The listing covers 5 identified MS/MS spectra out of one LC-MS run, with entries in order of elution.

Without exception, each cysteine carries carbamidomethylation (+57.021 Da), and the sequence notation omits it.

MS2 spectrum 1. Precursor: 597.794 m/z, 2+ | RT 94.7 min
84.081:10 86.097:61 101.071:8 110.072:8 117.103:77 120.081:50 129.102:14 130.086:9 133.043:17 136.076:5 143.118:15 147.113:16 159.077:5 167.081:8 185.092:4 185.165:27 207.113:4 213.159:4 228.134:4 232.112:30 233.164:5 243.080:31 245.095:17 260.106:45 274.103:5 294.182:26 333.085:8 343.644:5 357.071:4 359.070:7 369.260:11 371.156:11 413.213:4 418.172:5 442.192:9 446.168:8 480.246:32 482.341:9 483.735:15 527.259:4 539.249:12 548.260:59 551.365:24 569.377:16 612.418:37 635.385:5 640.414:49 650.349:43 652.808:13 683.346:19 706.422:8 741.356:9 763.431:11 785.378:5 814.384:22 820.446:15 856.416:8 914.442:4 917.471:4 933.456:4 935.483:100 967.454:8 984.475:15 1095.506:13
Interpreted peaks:
ion	m/z
y1	147.11
y2	294.18
y4	480.25
y6	650.35
y7	763.43
y8	820.45
y9	935.48
y10	1095.51
y10++	548.26
b2	260.11
y1-H2O	129.10
y1-NH3	130.09
y9-H2O	917.47
y10-H2O++	539.25
a2	232.11
int GIG	228.13
int CN[+0.9840]G	333.09
int CN[+0.9840]GI	446.17
imm. K-NH3	84.08
imm. L/I	86.10
imm. F	120.08
imm. C(cam)	133.04
Peptide candidates:
#1 VCN[+0.9840]GIGIGEFK	very strong
Formula: C52H83N13O17S
Source protein: Epidermal growth factor receptor (EGFR, P00533)
Stretches of unproven order: G6-I7, G8-E9

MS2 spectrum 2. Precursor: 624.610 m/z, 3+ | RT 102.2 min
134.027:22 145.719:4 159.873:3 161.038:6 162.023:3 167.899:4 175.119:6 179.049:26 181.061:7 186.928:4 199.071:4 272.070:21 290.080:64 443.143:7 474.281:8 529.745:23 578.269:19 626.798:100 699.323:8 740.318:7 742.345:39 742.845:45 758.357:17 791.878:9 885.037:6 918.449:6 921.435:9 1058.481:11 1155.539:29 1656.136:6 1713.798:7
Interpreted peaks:
ion	m/z
y1	175.12
y5	758.36
y6	921.44
y7	1058.48
y7++	529.75
y8	1155.54
y8++	578.27
y9++	626.80
y12++	742.35
y13++	791.88
b2	290.08
b2-H2O	272.07
y12++ isotope	742.85
Peptide candidates:
#1 CQ[+0.9840]VSGSPPHYFYWSR	very strong
Formula: C86H114N22O24S
Source protein: Basement membrane-specific heparan sulfate proteoglycan core protein (HSPG2, P98160)
Stretches of unproven order: C1-Q2, S4-S6, F11-S14

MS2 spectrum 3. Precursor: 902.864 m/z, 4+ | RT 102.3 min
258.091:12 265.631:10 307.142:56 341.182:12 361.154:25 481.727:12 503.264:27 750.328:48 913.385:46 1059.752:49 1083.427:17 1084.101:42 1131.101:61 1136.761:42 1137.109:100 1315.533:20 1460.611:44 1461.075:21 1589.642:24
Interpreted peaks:
ion	m/z
y2	307.14
y4	503.26
y6	750.33
y7	913.39
y10	1315.53
y23++	1460.61
y25+++	1059.75
y26+++	1083.43
y27+++	1136.76
b3	361.15
int PC	258.09
Peptide candidates:
#1 TVCAPCPDHYYTDSWHTSDECLYCSPVCK	strong
Formula: C153H218N40O52S5
Source protein: Tumor necrosis factor receptor superfamily member 11B (TNFRSF11B, O00300)
Stretches of unproven order: T1-V2, P5-C6, P7-D19, E20-L22, C24-S25, P26-V27, C28-K29

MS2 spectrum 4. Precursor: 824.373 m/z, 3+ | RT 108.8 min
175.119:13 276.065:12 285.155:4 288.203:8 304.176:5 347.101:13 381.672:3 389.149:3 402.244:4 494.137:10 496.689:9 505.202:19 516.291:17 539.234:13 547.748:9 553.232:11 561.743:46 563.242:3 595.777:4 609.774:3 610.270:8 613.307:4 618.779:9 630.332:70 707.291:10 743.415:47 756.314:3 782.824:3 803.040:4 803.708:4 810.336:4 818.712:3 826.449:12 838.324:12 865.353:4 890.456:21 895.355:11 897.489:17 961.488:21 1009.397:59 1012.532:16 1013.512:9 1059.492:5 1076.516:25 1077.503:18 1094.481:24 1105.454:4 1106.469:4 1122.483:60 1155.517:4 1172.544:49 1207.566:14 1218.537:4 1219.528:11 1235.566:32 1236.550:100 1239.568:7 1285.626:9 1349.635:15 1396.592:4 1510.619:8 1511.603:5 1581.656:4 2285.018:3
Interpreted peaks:
ion	m/z
y1	175.12
y2	288.20
y3	402.24
y4	516.29
y5	630.33
y6	743.42
y7	890.46
y8	961.49
y9	1076.52
y10	1236.55
y10++	618.78
y11	1349.64
b2	304.18
b5	707.29
b6	838.32
b7	895.36
b8	1009.40
b8++	505.20
b9	1122.48
b9++	561.74
b10	1235.57
b12	1510.62
b13	1581.66
y5-NH3	613.31
y7-CH4SO	826.45
y8-CH4SO	897.49
y9-NH3	1059.49
y10-CH4SO	1172.54
y10-NH3	1219.53
y10-NH3++	610.27
y11-CH4SO	1285.63
b8-NH3++	496.69
b9-NH3	1105.45
b9-NH3++	553.23
b10-NH3	1218.54
b10-NH3++	609.77
b13-NH3++	782.82
a6	810.34
a9	1094.48
a10	1207.57
prec-CH4SO+++	803.04
int CD	276.07
int GNL	285.16
int CDA	347.10
int ICD	389.15
int CDAM[+15.9949]	494.14
Peptide candidates:
#1 FRECNMGNLICDAM[+15.9949]INNNLR	very strong
Formula: C99H163N33O33S4
Source protein: 5'-nucleotidase (NT5E, P21589)
Stretches of unproven order: F1-R2, E3-N5

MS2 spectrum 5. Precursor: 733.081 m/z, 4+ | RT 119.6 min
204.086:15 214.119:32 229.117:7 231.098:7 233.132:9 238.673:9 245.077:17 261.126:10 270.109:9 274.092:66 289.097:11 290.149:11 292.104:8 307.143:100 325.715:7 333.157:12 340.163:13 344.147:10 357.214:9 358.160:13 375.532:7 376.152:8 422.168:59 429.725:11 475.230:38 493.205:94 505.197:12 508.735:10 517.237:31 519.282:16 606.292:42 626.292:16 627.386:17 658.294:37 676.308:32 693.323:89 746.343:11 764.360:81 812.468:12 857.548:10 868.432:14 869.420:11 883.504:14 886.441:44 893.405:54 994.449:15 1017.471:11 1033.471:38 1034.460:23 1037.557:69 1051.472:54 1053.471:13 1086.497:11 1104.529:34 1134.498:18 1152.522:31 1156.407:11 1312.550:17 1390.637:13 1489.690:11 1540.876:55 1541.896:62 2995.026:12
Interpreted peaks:
ion	m/z
y2	307.14
y3	422.17
y4	493.21
y5	606.29
y6	693.32
y7	764.36
y8	893.41
y9	994.45
y10	1051.47
y11	1152.52
y12	1312.55
b3	290.15
b5	475.23
b8	676.31
b10	886.44
b11	1033.47
b14	1390.64
b15	1489.69
y7-H2O	746.34
y10-H2O++	517.24
y11-H2O	1134.50
b8-H2O	658.29
b10-H2O	868.43
b10-NH3	869.42
int LD	229.12
int TE	231.10
int IM[+15.9949]-CO	233.13
int DE	245.08
int IM[+15.9949]	261.13
int QC	289.10
int FGQ	333.16
int DEV	344.15
int LDE	358.16
int M[+15.9949]LD	376.15
int M[+15.9949]LDE	505.20
Peptide candidates:
#1 AAFGQGSGPIM[+15.9949]LDEVQCTGTEASLADCK	very strong
Formula: C120H193N33O46S3
Source protein: Galectin-3-binding protein (LGALS3BP, Q08380)
Stretches of unproven order: A1-F3, G4-Q5, G6-G8, P9-I10, L12-E14, C27-K28

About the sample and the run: organism=Homo sapiens. Exosomes isolated from cell line culture supernatants, efficiently solubilized and digested; LC-MS/MS on a Q Exactive. The proteins had been digested by trypsin. Fragmented using HCD.